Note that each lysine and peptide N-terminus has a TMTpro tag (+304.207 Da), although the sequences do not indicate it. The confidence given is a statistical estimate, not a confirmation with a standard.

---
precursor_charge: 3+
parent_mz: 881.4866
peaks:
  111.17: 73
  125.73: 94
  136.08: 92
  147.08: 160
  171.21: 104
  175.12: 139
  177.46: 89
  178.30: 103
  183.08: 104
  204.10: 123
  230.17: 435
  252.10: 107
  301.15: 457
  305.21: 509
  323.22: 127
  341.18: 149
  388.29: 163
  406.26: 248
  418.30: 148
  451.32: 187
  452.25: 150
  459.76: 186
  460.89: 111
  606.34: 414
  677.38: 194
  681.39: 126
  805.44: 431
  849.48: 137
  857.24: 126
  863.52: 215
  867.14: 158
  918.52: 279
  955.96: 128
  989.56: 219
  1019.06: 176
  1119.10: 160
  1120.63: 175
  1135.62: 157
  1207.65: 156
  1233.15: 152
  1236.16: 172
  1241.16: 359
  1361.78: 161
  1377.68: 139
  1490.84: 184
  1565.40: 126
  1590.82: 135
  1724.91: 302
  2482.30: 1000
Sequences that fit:
#1 TAEAQLAYELQGAREQQK (confidence 99%)
Monoisotopic mass: 2641.4321 Da
Precursor error: +2.2 ppm
Explained intensity: 37%
Protein: Flotillin-2 (Flot2, Q60634)
Location: 234-251
Organism: Mus musculus
Order taken from the database: A2-E3, Y8-E9, L10-Q11, G12-Q17
Annotation: 451.32 y1 | 1120.63 y7 | 1361.78 y9 | 681.39 y9^2+ | 1724.91 y12 | 1019.06 y15^2+ | 1119.10 y17^2+ | 406.26 b1 | 606.34 b3 | 677.38 b4 | 805.44 b5 | 918.52 b6 | 989.56 b7 | 136.08 immonium Y | 305.21 cleaved tag

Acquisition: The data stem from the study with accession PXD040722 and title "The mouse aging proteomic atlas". Sample source (organism): Mus musculus. Recorded for this sample: strain: C57BL/6J; genotype: wild type; mixed in run: ages 6, 15, 24 and 30 months. Proteins were subjected to digestion with trypsin. Run on Orbitrap Fusion Lumos.